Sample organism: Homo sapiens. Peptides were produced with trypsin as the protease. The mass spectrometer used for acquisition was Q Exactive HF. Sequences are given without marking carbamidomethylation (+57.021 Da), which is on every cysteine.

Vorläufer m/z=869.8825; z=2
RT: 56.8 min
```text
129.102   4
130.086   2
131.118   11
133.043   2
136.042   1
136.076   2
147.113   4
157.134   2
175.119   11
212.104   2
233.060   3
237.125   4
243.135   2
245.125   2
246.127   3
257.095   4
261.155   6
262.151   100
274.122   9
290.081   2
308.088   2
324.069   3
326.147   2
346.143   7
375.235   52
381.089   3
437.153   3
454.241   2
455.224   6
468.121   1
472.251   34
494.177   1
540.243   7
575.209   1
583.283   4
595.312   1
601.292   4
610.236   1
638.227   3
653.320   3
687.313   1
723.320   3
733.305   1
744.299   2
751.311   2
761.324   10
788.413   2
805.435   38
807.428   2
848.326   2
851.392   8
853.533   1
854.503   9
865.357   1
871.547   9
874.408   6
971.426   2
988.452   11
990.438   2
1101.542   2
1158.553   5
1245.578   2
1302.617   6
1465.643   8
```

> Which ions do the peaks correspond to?
147.113 is y1; 261.155 is y2; 472.251 is y4; 601.292 is y5; 761.324 is y6; 874.408 is y7; 988.452 is y8; 1101.542 is y9; 1158.553 is y10; 1245.578 is y11; 1302.617 is y12; 1465.643 is y13; 274.122 is b2; 437.153 is b3; 494.177 is b4; 638.227 is b6; 751.311 is b7; 865.357 is b8; 129.102 is y1-H2O; 130.086 is y1-NH3; 454.241 is y4-H2O; 455.224 is y4-NH3; 583.283 is y5-H2O; 744.299 is y6-NH3; 971.426 is y8-NH3; 733.305 is b7-H2O; 848.326 is b8-NH3; 246.127 is a2; 610.236 is a6; 723.320 is a7; 326.147 is int PNN; 381.089 is int CM(diox)G; 468.121 is int CM(diox)GS; 133.043 is immonium C(cam)

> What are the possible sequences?
LCM(diox)GSGLNLCEPNNK [0.90]